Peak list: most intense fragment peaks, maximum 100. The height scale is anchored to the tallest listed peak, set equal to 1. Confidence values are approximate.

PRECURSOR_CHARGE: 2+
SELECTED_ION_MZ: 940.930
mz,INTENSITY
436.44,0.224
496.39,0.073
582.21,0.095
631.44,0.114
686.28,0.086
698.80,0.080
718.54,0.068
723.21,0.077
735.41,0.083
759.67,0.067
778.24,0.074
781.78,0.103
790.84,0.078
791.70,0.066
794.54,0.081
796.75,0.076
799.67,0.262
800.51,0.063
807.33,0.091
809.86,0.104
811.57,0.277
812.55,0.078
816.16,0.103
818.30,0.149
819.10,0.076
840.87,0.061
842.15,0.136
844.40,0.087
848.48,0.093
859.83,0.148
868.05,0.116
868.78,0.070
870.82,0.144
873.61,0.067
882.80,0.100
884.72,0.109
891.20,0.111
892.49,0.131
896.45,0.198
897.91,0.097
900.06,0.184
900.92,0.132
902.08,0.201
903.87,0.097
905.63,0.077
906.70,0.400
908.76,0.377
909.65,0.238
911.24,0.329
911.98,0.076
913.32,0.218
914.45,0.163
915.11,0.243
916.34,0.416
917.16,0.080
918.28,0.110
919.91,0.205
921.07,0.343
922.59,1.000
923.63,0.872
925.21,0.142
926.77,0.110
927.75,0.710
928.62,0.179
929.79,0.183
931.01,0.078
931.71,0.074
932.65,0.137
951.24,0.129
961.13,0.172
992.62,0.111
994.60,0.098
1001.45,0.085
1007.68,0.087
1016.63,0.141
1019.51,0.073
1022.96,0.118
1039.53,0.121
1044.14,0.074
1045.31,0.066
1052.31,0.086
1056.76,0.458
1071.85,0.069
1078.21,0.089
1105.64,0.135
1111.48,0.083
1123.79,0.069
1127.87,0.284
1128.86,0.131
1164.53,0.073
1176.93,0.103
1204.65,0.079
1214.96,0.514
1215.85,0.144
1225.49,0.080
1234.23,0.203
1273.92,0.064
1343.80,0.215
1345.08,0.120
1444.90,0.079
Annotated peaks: y9 = 927.75, y12 = 1214.96, y10 = 1056.76, y11 = 1127.87, y7 = 799.67, y13 = 1343.80, y9 iso1 = 928.62, y17^2 = 859.83, y12 iso1 = 1215.85, y8 = 870.82, y11 iso1 = 1128.86, y16^2 = 816.16, y14 = 1444.90, y14^2 = 723.21, y4 = 496.39, y7 iso1 = 800.51
Best hit: YSGETESAEGASESLHVK
ID confidence: 0.99
Modified residues: none
Molecular formula: C78H121N21O33
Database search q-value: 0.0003
Measured neutral mass: 1879.845 Da
Stretches of unproven order: G3-E4, S12-S14, L15-K18

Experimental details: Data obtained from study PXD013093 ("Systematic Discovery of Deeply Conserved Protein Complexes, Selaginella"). The material is from Selaginella moellendorffii. Digest: trypsin. The experiment used Orbitrap Fusion Lumos as its mass spectrometer. Fragment m/z values are accurate only to about 0.5.